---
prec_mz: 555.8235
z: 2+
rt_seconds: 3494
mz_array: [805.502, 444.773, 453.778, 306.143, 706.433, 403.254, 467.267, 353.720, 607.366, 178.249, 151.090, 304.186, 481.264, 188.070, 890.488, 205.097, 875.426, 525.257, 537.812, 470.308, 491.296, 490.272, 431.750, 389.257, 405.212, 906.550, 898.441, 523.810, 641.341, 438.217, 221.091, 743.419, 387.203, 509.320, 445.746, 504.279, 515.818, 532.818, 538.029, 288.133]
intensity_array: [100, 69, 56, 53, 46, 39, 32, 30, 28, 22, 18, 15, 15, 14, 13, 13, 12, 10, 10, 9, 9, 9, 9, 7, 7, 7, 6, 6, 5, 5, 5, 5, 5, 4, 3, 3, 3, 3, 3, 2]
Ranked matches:
* RLSIHVVTW | secure
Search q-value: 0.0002; Protein's organism: Homo sapiens; Neutral mass: 1109.632 Da
Fragment ions: 205.097 y1 | 306.143 y2 | 405.212 y3 | 504.279 y4 | 641.341 y5 | 470.308 b4 | 607.366 b5 | 304.186 b5^2 | 706.433 b6 | 353.720 b6^2 | 805.502 b7 | 403.254 b7^2 | 906.550 b8 | 453.778 b8^2 | 288.133 y2-18 | 387.203 y3-18 | 444.773 b8-18^2

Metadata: Sampled organism(s): Homo sapiens. Sample conditions: material: CD34-enriched hematopoietic progenitor cells from mobilized blood; clinical group: benign (no hematological malignancy); extract: HLA class I peptides (W6/32 immunoaffinity); method: nano-LC-MS/MS, Orbitrap Fusion Lumos, CID, positive. No protease digestion was performed before the peptides were measured. The fragmentation method was CID.